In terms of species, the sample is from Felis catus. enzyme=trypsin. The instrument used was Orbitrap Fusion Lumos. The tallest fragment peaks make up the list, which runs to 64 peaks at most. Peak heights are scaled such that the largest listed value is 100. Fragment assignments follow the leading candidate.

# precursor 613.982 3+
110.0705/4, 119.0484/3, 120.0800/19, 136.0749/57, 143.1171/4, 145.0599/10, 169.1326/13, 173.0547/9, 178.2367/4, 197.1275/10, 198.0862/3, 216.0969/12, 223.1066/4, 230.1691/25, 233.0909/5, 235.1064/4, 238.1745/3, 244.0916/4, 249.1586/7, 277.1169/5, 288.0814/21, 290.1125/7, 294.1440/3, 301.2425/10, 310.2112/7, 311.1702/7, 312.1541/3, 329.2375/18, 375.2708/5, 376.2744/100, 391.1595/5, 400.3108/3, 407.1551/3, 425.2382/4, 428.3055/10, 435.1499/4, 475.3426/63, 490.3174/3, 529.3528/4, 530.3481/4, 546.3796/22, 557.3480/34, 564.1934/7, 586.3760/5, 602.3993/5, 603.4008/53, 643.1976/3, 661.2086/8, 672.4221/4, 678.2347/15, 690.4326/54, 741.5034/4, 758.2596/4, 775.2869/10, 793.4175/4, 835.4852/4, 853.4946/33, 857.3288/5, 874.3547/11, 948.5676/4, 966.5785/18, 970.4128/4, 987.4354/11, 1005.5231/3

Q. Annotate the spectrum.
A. [(376.2744, "y1 +K[TMT6plex]"), (475.3426, "y2 +V"), (238.1745, "y2++"), (546.3796, "y3 +A"), (603.4008, "y4 +G"), (690.4326, "y5 +S"), (853.4946, "y6 +Y"), (966.5785, "y7 +L"), (173.0547, "b2 +DG"), (288.0814, "b3 +D"), (435.1499, "b4 +F"), (564.1934, "b5 +E"), (678.2347, "b6 +N"), (775.2869, "b7 +P"), (874.3547, "b8 +V"), (987.4354, "b9 +L"), (529.3528, "y3-NH3"), (586.3760, "y4-NH3"), (672.4221, "y5-H2O"), (835.4852, "y6-H2O"), (948.5676, "y7-H2O"), (661.2086, "b6-NH3"), (758.2596, "b7-NH3"), (857.3288, "b8-NH3"), (970.4128, "b9-NH3"), (145.0599, "a2"), (407.1551, "a4"), (169.1326, "internal PV-CO"), (197.1275, "internal PV"), (198.0862, "internal SGA-H2O"), (216.0969, "internal SGA"), (244.0916, "internal EN"), (277.1169, "internal FE"), (310.2112, "internal PVL"), (311.1702, "internal NPV"), (391.1595, "internal FEN"), (120.0800, "Imm-F"), (136.0749, "Imm-Y"), (230.1691, "intact tag")]

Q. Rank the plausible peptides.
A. DGDFENPVLYSGAVK[TMT6plex]
Certainty: 0.99
Alternative assignments: none found

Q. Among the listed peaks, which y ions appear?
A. y1, y2, y3, y4, y5, y6 and y7.

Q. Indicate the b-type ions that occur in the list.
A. b2, b3, b4, b5, b6, b7, b8 and b9.

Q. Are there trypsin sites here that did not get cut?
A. The peptide contains none.

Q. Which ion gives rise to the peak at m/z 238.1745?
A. m/z 238.1745 is due to y2++, that is, the last 2 residues (VK), charge 2+.